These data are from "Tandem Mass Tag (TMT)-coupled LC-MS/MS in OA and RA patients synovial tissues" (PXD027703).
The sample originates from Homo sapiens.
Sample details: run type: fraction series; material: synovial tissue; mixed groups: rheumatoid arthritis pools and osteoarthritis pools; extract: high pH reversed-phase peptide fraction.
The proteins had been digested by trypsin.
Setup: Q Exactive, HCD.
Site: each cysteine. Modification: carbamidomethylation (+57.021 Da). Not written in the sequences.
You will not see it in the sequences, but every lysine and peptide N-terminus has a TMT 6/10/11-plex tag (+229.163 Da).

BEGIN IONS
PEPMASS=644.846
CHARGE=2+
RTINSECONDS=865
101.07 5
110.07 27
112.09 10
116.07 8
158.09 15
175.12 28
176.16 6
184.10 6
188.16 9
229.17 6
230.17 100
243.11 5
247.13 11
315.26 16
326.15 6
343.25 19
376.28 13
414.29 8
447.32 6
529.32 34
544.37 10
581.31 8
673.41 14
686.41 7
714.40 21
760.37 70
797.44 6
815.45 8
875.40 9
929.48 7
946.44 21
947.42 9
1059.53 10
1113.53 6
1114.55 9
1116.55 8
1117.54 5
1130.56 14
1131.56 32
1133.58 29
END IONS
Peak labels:
175.12	y(1) +R
760.37	y(8)
875.40	y(9) +D
946.44	y(10) +A
343.25	b(1) +L
414.29	b(2) +A
529.32	b(3) +D
714.40	b(6) +GGA
815.45	b(7) +T
158.09	y(1)-NH3
797.44	b(7)-H2O
315.26	a(1)
243.11	int(NQ)
101.07	Q immonium
112.09	R-NH3 immonium
230.17	intact tag
Peptide call: LADGGATNQGR
Confidence: secure
PTMs: only the fixed ones; Calculated monoisotopic mass: 1287.6734 Da; Matched intensity: 59%; Cleavages seen: 6 of 10; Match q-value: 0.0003; Source protein: Galectin-3-binding protein (LGALS3BP, Q08380); Location: 26-36; Taxon: Homo sapiens; Observed mass: 1287.677 Da